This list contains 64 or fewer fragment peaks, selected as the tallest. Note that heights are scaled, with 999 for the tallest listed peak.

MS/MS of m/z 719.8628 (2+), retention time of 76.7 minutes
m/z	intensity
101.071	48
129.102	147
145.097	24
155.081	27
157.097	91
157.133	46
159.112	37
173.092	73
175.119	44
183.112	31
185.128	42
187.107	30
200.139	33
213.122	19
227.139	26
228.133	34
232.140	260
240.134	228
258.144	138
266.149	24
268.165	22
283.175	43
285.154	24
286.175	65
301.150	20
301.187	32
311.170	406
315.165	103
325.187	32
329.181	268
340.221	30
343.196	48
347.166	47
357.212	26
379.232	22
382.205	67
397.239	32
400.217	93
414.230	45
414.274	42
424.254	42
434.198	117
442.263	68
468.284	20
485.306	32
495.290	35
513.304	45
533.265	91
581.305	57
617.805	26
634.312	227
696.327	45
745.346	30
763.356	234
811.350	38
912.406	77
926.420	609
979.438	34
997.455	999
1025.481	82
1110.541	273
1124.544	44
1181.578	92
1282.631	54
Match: GVTAIAYETVSDGR 0.99
Mods: none
Calculated monoisotopic mass: 1437.7100 Da
Precursor error: +0.7 ppm
Intensity explained: 81%
Bond coverage: 12 of 13
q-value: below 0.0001
Source protein: Alanine dehydrogenase (BATR1942_13785, A0ABM5M0W5)
Organism: Bacillus atrophaeus
Precursor neutral mass: 1437.711 Da
Ion assignments:
- 997.455: y_9
- 926.420: y_8
- 311.170: b_4-H2O
- 1110.541: y_10
- 329.181: b_4
- 232.140: y_2
- 763.356: y_7
- 240.134: b_3-H2O
- 634.312: y_6
- 129.102: a_2
- 258.144: b_3
- 434.198: y_4
- 1181.578: y_11
- 157.097: b_2
- 533.265: y_5
- 173.092: int. TA
- 442.263: b_5
- 286.175: int. TAI
- 1282.631: y_12
- 347.166: y_3
- 157.133: int. AI-CO
- 513.304: b_6
- 175.119: y_1
- 185.128: int. AI
- 424.254: b_5-H2O
- 159.112: int. VS-CO
- 495.290: b_6-H2O
- 979.438: y_9-H2O
- 301.187: a_4
- 485.306: a_6
- 745.346: y_7-H2O
- 187.107: int. VS
- 155.081: int. TA-H2O
- 357.212: int. TAIA
- 145.097: int. TA-CO
- 268.165: int. TAI-H2O

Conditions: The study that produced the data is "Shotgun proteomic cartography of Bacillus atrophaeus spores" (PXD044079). organism=Bacillus atrophaeus ATCC 9372. Experimental condition: strain: ATCC 9372; material: spores; extract: SDS-PAGE single band, trypsin digest. Proteolytic enzyme: trypsin. Spectra from Q Exactive HF.